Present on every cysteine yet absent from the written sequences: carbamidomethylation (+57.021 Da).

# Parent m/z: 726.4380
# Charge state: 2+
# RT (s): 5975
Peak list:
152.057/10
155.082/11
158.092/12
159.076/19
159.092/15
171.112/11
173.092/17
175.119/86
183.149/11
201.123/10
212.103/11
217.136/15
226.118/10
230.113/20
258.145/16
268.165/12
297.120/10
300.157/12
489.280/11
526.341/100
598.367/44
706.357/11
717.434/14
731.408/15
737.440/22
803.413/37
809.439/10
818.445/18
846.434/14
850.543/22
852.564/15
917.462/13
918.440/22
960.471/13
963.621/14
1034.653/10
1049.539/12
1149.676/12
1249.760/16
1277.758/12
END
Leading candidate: ATLDALLRPALAAR
P(correct): 90%
Elemental formula: C64H114N20O18; Monoisotopic mass: 1450.8620 Da; Bonds covered: 4 of 13; Species: Ruegeria pomeroyi; Neutral mass: 1450.861 Da
Marked peaks: 526.341 -> y10(2+); 175.119 -> y1; 598.367 -> y6; 737.440 -> y7-NH3; 173.092 -> b2; 1249.760 -> a13; 717.434 -> p-H2O(2+); 1277.758 -> b13; 268.165 -> b3-H2O; 300.157 -> internal-LDA; 1149.676 -> y11-NH3; 158.092 -> y1-NH3; 155.082 -> b2-H2O; 1034.653 -> y10-NH3

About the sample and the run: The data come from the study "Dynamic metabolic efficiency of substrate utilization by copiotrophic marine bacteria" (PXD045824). The study's record names Alteromonas macleodii and Ruegeria pomeroyi DSS-3. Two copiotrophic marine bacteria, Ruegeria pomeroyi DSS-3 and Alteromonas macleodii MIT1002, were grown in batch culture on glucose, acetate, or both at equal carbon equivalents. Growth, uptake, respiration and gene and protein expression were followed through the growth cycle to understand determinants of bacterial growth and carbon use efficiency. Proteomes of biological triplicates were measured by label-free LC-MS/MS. Sample details: strain: DSS-3; material: cells; medium: glucose + acetate. Digest: trypsin. Analysis was carried out on Orbitrap Fusion.